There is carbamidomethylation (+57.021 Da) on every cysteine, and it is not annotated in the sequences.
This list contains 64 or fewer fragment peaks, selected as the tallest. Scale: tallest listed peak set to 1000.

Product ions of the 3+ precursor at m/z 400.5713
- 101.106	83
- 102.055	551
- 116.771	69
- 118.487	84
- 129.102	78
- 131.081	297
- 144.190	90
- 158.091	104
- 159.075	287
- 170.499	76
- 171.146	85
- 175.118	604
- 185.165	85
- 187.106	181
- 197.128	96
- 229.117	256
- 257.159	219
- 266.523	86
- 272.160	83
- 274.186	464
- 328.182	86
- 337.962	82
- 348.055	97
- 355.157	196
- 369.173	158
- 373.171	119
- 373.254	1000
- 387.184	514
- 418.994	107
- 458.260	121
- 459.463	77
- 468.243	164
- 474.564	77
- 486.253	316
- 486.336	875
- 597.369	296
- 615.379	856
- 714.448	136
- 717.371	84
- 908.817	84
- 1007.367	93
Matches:
1. SALDVVELVVR (secure, 99%)
PTMs: none; Molecular formula: C53H94N14O17; Theoretical neutral mass: 1198.6921 Da; Precursor mass error: -0.1 ppm; Matched intensity: 78%; Bonds covered: 9 of 10; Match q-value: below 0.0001; Protein match: beta-aspartyl-peptidase (AXG93_1474s1070, A0A176WBQ3); Organism: Marchantia polymorpha; Neutral mass: 1198.692 Da; Residues the ladder does not order: S1-A2
Peak identities:
imm. E: 102.055
a2: 131.081
y1-NH3: 158.091
b2: 159.075
y1: 175.118
internal-LD: 229.117
y2-NH3: 257.159
b3: 272.160
y2: 274.186
internal-LDV: 328.182
b4-H2O: 369.173
y3: 373.254
b4: 387.184
a5: 458.260
b5-H2O: 468.243
b5: 486.253
y4: 486.336
y5-H2O: 597.369
y5: 615.379
y6: 714.448

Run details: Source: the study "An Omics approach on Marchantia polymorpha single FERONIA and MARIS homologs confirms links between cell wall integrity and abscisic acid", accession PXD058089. The sample was sourced from Marchantia polymorpha. Conditions of this sample: run type: fraction series; material: thallus with rhizoids; pooled conditions: Tak-1, Tak-2, Mpfer-1, Mpmri-1; extract: strong cation exchange fractionation; fraction: SCX fraction 8. Enzymatic digestion was performed using trypsin. Acquired on Q Exactive Plus with HCD.